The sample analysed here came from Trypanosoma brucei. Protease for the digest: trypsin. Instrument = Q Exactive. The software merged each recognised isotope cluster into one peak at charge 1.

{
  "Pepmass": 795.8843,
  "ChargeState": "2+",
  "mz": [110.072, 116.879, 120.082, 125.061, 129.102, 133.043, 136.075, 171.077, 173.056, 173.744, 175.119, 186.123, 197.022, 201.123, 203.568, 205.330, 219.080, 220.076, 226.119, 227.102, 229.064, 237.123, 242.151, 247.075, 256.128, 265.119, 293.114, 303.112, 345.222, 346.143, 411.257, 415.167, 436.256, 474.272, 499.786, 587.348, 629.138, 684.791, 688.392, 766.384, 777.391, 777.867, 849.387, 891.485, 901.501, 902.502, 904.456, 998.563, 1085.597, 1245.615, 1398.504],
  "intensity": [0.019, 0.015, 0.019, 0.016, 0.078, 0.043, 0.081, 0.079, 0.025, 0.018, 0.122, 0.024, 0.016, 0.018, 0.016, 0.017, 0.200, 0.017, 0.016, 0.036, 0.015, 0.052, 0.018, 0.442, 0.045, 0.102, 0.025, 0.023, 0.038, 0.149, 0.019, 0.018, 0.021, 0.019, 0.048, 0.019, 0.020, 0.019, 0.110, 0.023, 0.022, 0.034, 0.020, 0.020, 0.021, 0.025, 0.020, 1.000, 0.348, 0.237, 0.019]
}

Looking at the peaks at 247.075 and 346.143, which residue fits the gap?
The spacing of 99.068 matches valine (V), whose residue mass is 99.068.

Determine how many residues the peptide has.
Residues: 15.

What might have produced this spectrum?
DMVC(+57.02)SPGGVTIEAVR [firm, 99%]

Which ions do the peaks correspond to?
998.563 → y10
247.075 → b2
1085.597 → y11
1245.615 → y12
219.080 → a2
346.143 → b3
175.119 → y1
688.392 → y6
499.786 → y10(2+)
133.043 → C(cam) immonium
345.222 → y3
901.501 → y9
587.348 → y5
474.272 → y4
201.123 → internal VT
229.064 → b2-H2O